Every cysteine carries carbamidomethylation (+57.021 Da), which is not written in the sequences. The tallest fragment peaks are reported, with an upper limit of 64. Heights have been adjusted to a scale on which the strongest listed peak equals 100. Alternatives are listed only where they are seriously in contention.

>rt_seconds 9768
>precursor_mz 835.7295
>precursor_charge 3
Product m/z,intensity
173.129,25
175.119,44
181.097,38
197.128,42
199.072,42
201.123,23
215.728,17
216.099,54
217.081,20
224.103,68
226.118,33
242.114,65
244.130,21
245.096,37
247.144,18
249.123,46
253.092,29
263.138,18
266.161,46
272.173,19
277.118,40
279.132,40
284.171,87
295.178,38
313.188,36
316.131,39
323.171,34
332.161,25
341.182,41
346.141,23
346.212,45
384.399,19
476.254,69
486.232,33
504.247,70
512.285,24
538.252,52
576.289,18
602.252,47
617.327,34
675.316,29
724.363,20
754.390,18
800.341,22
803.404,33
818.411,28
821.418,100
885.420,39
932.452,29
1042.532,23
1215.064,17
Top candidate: PGSVYIWEFESEPVPM[Oxidation]ELDHK (90%)
Modified residues: oxidation on M16
Elemental formula: C115H165N25O36S
Theoretical neutral mass: 2504.1570 Da
Mass error: +3.9 ppm
Cleavages seen: 9 of 20
Protein: 5'-nucleotidase (CHLRE_03g180450v5, A0A2K3DXP6)
Species: Chlamydomonas reinhardtii
Neutral mass: 2504.167 Da
Residues the ladder does not order: P1-S3, F9-V14, P15-E17, L18-D19, H20-K21
Annotation:
m/z 821.418: y7-64
m/z 284.171: y2
m/z 504.247: b5
m/z 476.254: a5
m/z 224.103: b3-18
m/z 242.114: b3
m/z 602.252: PM[Oxidation]ELD internal
m/z 266.161: y2-18
m/z 341.182: b4
m/z 885.420: y7
m/z 313.188: a4
m/z 617.327: b6
m/z 323.171: b4-18
m/z 226.118: GSV-18 internal
m/z 486.232: b5-18
m/z 803.404: b7
m/z 932.452: b8
m/z 512.285: y4
m/z 244.130: GSV internal
m/z 724.363: y6-64

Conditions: The origin of the sample is Chlamydomonas reinhardtii. Recorded for this sample: strain: M32; genotype: wild type; material: isolated cilia. The digest was prepared with trypsin. MS/MS on Q Exactive HF, fragmentation by HCD.